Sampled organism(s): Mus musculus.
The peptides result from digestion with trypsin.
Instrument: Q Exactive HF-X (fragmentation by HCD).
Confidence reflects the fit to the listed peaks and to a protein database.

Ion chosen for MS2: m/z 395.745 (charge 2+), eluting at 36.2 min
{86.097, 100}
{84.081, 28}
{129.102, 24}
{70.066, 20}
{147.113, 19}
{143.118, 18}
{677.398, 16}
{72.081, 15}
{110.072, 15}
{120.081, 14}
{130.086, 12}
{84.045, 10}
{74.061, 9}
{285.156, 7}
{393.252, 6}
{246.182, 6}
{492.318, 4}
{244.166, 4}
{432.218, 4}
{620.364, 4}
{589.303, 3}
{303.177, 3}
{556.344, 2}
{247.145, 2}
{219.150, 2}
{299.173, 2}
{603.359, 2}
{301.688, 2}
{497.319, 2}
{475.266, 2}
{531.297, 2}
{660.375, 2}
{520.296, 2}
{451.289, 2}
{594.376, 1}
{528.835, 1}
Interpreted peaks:
y1 +K: 147.113
y2 +V: 246.182
y3 +F: 393.252
y4 +V: 492.318
y6 +GQ: 677.398
b3 +LGQ: 299.173
y1-H2O: 129.102
y1-NH3: 130.086
y6-NH3: 660.375
a2: 143.118
internal-VF-CO: 219.150
internal-VF: 247.145
internal-GQV: 285.156
imm V: 72.081
imm Q-NH3: 84.045
imm K-NH3: 84.081
imm L/I: 86.097
imm F: 120.081
Likeliest peptide: LGQVFVK, 98%
Molecular formula: C38H63N9O9
Calculated mass: 789.4749 Da
Residues whose order the peaks leave open: G2-Q3